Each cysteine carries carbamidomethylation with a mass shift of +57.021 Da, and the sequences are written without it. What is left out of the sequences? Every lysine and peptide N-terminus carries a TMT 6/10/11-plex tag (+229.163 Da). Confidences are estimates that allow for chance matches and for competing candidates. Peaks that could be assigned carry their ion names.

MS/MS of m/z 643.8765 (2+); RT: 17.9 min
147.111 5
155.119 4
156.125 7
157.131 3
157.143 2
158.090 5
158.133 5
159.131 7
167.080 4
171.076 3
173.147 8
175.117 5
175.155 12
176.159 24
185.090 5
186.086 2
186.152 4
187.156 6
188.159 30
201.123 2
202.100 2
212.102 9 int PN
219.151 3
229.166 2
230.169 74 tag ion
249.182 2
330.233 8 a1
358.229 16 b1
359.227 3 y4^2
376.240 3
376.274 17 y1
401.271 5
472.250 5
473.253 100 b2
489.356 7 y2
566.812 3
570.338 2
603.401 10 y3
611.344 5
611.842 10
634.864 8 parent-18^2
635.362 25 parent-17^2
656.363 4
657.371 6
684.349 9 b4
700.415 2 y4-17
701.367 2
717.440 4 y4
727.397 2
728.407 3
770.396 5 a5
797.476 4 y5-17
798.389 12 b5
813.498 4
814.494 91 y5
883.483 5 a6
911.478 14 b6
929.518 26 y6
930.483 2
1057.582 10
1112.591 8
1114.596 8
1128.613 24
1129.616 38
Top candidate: QDPNNIK (prob. 99%)
Elemental formula: C50[13C]8H97N13[15N]2O17
Calculated monoisotopic mass: 1285.7396 Da
Precursor mass error: -0.9 ppm
Explained intensity: 60%

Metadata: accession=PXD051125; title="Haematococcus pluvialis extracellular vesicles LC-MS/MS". The sample: organism: Haematococcus pluvialis; material: extracellular vesicles from culture medium; treatment: high light (350 µmol/m2/s) and sodium acetate (45 mM) stress; extract: exosome protein extraction kit, tryptic peptides; method: TMT labelling, HPLC fractionation, LC-MS/MS. Digest: trypsin.